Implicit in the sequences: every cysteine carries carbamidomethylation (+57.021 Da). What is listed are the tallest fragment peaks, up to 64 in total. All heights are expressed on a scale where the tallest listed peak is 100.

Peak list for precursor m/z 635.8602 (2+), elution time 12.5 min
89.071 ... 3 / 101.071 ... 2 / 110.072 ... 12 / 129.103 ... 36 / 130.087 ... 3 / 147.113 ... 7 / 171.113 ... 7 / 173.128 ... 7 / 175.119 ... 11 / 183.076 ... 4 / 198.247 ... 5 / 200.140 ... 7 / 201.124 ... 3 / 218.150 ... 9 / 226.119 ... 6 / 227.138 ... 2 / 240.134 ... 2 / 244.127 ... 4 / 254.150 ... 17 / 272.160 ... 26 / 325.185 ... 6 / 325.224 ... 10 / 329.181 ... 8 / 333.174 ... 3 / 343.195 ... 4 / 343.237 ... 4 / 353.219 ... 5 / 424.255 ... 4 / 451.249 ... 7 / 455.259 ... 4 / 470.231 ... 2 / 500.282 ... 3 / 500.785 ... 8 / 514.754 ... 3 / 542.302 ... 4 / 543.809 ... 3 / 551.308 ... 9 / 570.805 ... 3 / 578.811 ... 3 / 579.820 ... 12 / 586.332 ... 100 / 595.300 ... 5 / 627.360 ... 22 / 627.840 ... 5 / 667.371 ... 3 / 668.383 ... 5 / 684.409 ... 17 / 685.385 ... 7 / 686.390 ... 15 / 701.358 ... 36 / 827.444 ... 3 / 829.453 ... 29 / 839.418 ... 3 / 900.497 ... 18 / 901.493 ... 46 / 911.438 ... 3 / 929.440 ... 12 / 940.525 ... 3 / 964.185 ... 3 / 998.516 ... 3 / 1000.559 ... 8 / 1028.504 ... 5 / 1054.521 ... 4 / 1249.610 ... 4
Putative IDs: {"LGTVAKDPVSQR": "secure, 99%"}
Modified residues: none; Theoretical neutral mass: 1269.7041 Da; Matched intensity: 48%; Observed mass: 1269.706 Da; Order not shown by the fragments: L1-G2, P8-Q11
Ions assigned:
  101.071 immonium Q
  171.113 b2
  173.128 int(TV-CO)
  175.119 y1
  200.140 int(AK)
  201.124 int(TV)
  244.127 int(KD)
  254.150 b3-H2O
  272.160 b3
  329.181 int(GTVA)
  343.195 b7++
  353.219 b4-H2O
  424.255 b5-H2O
  500.282 y9++
  570.805 y11-NH3++
  586.332 y5
  667.371 b7-H2O
  685.385 b7
  701.358 y6
  829.453 y7
  900.497 y8

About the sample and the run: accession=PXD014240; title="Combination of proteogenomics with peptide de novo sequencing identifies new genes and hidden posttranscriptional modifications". Sample: Sordaria macrospora. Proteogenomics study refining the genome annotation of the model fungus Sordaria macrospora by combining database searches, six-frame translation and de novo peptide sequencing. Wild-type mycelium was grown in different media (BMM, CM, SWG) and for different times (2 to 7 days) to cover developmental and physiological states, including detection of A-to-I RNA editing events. Conditions of this sample: strain: R19027 (wild type); genotype: wild type; genome: PRJNA391581; material: mycelium; time: 7 days; medium: BMM liquid medium; method: trypsin digestion, pH 8. The protease here was trypsin.